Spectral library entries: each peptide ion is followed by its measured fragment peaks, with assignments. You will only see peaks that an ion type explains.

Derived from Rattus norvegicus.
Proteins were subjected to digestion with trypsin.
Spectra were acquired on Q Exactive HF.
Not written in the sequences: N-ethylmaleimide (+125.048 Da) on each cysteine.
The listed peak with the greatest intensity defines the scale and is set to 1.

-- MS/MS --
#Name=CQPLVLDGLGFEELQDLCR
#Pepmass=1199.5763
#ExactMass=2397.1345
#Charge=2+
Product m/z,rel. int.,ion
175.119,0.11,y1
183.149,0.34,PL-CO internal
201.069,0.28,a1
211.144,0.73,PL internal
310.212,0.61,PLV internal
329.128,0.05,a2
340.095,0.11,b2-NH3
357.122,1.00,b2
403.175,0.11,y2
423.297,0.10,PLVL internal
454.174,0.18,b3
516.259,0.37,y3
538.326,0.31,PLVLD internal
549.245,0.04,b4-H2O
550.233,0.07,b4-NH3
567.259,0.31,b4
595.344,0.07,PLVLDG internal
631.286,0.16,y4
638.331,0.05,a5
666.324,0.19,b5
759.344,0.14,y5
779.414,0.06,b6
872.427,0.19,y6
1001.469,0.19,y7
1012.511,0.04,y17-H2O++
1021.512,0.07,y17++
1022.011,0.11,y17++ isotope
1130.512,0.23,y8
1277.583,0.21,y9
1334.603,0.90,y10
1447.689,0.16,y11
1487.677,0.04,y12-NH3
1504.710,0.88,y12
1619.736,0.59,y13
1714.817,0.05,y14-H2O
1732.823,0.87,y14
1944.986,0.05,y16
Confidence in the match: high

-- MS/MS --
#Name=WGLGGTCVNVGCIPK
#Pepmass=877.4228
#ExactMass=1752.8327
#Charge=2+
Product m/z,rel. int.,ion
129.102,0.49,y1-H2O
147.112,0.26,y1
159.091,0.77,W immonium
226.154,0.19,y2-H2O
228.134,0.11,GLG internal
244.108,0.74,b2
244.165,1.00,y2
642.330,0.39,y5
741.400,0.16,y6
855.434,0.24,y7
868.914,0.11,precursor-NH3++
954.513,0.13,y8
1182.564,0.15,y9
1340.630,0.16,y11
1397.653,0.39,y12
1567.780,0.13,y14
Confidence in the match: high

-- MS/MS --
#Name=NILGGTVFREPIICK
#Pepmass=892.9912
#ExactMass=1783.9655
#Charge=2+
Product m/z,rel. int.,ion
129.102,0.11,y1-H2O
130.086,0.08,y1-NH3
147.112,0.14,y1
171.113,0.06,LG internal
200.139,1.00,a2
228.134,0.61,b2
258.144,0.05,GTV internal
341.218,0.15,b3
357.161,0.05,y2-H2O
375.169,0.55,y2
488.252,0.18,y3
697.387,0.04,b13-NH3++
698.390,0.09,y5
722.882,0.06,y12++
779.426,0.19,y13++
835.964,0.04,y14++
884.475,0.05,precursor-NH3++
983.520,0.04,y7
1059.585,0.04,a10
1087.593,0.09,b10
1130.603,0.08,y8
1229.665,0.06,y9
1269.725,0.10,a12
1297.729,0.15,b12
1330.712,0.04,y10
1387.725,0.09,y11
1410.801,0.20,b13
1427.739,0.05,y12-NH3
1444.760,0.41,y12
1557.848,0.28,y13
Confidence in the match: high

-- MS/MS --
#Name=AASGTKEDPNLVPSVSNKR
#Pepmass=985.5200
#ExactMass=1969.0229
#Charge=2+
Product m/z,rel. int.,ion
175.119,0.14,y1
212.140,0.02,TK-H2O internal
230.150,0.04,TK internal
246.108,0.02,SGT internal
303.213,0.03,y2
360.188,0.03,a5
370.171,0.06,b5-H2O
373.172,0.03,KED internal
388.181,0.08,b5
498.267,0.02,b6-H2O
504.289,0.09,y4
516.276,0.05,b6
603.358,0.02,y5
613.331,0.02,PSVSNK internal
627.311,0.06,b7-H2O
645.317,0.13,b7
690.384,0.02,y6
742.341,0.06,b8-H2O
760.346,0.66,b8
769.429,0.02,y7-H2O
770.418,0.05,y7-NH3
787.440,1.00,y7
791.928,0.05,y14++
842.454,0.02,y15++
870.966,0.03,y16++
871.468,0.04,y16++ isotope
886.509,0.18,y8
914.481,0.07,y17++
976.520,0.10,precursor-H2O++
977.009,0.15,precursor-NH3++
999.590,0.06,y9
1084.519,0.05,b11
1113.635,0.03,y10
1165.584,0.03,b12-H2O
1166.574,0.05,b12-NH3
1183.593,0.20,b12
1192.676,0.02,y11-H2O
1210.688,0.97,y11
1325.712,0.17,y12
1436.753,0.02,y13-H2O
1437.741,0.02,y13-NH3
1454.764,0.14,y13
1582.853,0.03,y14
1795.915,0.02,b18
Confidence in the match: high

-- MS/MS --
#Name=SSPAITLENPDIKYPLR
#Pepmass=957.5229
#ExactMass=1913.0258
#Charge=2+
Product m/z,rel. int.,ion
141.102,0.08,PA-CO internal
169.097,0.48,PA internal
175.119,0.16,y1
187.144,0.06,IT-CO internal
215.138,0.06,IT internal
254.113,0.13,b3-H2O
256.128,0.05,SPA internal
272.122,0.10,b3
282.181,0.25,PAI internal
315.164,0.07,a4
325.149,0.13,b4-H2O
343.160,0.57,b4
383.226,0.14,PAIT internal
385.255,0.32,y3
428.247,0.05,a5
438.232,0.09,b5-H2O
456.243,0.12,b5
496.311,0.06,PAITL internal
539.280,0.16,b6-H2O
548.318,0.24,y4
557.289,0.09,b6
558.306,0.06,y9++
652.361,0.07,b7-H2O
676.416,0.13,y5
729.900,0.11,y12++
786.438,0.08,y13++
789.497,0.37,y6
861.972,0.10,y15-NH3++
870.486,0.45,y15++
896.438,0.04,b9-NH3
904.517,0.05,y7
1001.577,0.71,y8
1115.617,0.60,y9
1226.636,0.04,y10-H2O
1227.626,0.08,y10-NH3
1244.657,0.57,y10
1357.748,0.43,y11
1440.765,0.05,y12-H2O
1441.767,0.12,y12-NH3
1458.794,1.00,y12
1529.761,0.05,b14
1571.882,0.18,y13
Confidence in the match: high

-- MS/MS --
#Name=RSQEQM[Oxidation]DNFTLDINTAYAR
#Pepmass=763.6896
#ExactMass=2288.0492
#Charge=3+
Product m/z,rel. int.,ion
175.119,0.39,y1
201.122,0.12,LD-CO internal
216.098,0.09,SQ internal
229.119,0.08,LD internal
246.156,0.10,y2
372.196,0.13,b3
409.219,0.19,y3
480.255,0.20,y4
501.242,0.23,b4
503.208,0.09,b8++
576.740,0.34,b9++
581.303,0.28,y5
618.259,0.16,b10-H2O++
618.753,0.21,b10-NH3++
627.262,0.09,b10++
629.301,0.33,b5
677.331,0.10,y6-H2O
678.321,0.09,y6-NH3
695.348,0.78,y6
776.328,0.19,b6
791.403,0.10,y7-NH3
808.429,0.58,y7
827.359,0.11,b7-CH4SO
891.358,0.20,b7
905.440,0.09,y8-H2O
923.456,1.00,y8
941.402,0.13,b8-CH4SO
1005.405,0.44,b8
1036.541,0.66,y9
1137.589,0.52,y10
1152.472,0.18,b9
1284.649,0.10,y11
1481.625,0.09,b12
Confidence in the match: high